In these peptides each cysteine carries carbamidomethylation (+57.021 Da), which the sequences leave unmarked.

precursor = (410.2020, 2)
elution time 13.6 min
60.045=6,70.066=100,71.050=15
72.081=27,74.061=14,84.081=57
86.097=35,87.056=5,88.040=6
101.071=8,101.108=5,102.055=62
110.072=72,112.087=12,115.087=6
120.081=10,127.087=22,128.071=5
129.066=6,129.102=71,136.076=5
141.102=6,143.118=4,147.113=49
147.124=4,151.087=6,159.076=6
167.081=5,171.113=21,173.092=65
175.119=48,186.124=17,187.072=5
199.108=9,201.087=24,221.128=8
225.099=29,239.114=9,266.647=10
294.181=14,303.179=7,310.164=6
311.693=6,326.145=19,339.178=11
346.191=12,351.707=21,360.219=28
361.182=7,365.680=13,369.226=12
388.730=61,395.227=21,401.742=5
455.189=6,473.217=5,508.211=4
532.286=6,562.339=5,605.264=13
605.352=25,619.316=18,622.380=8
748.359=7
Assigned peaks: {"Imm-S": 60.045, "Imm-T": 74.061, "Imm-K-17": 84.081, "Imm-K": 101.108, "Imm-E": 102.055, "Imm-H": 110.072, "Imm-F": 120.081, "y1-18": 129.102, "y1": 147.113, "a2": 173.092, "b2": 201.087, "y4^2+": 266.647, "y2": 294.181, "y5^2+": 310.164, "int SHT": 326.145, "y6-18^2+": 365.680, "y3": 395.227, "int ESHT": 455.189, "int SHTF": 473.217, "b5-18": 508.211, "y4": 532.286, "y5": 619.316, "y6": 748.359}
Candidate: AESHTFK
Estimated confidence: 99%
Modifications: none | Monoisotopic mass: 818.3923 Da | Intensity explained: 47% | Organism: Canis lupus | Specificity: one end was not made by the enzyme

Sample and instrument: The sample originates from Canis lupus familiaris. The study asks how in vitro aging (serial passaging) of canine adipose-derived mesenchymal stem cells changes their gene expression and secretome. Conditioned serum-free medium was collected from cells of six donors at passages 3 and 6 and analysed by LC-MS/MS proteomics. The sample: strain: adipose-derived mesenchymal stem cells; material: secretome (conditioned culture medium); health: healthy donor; medium: serum-free DMEM low glucose, 48 h; extract: TCA/deoxycholate protein precipitation, trypsin digest. Cleaved with trypsin. The measurements were made on Q Exactive Plus.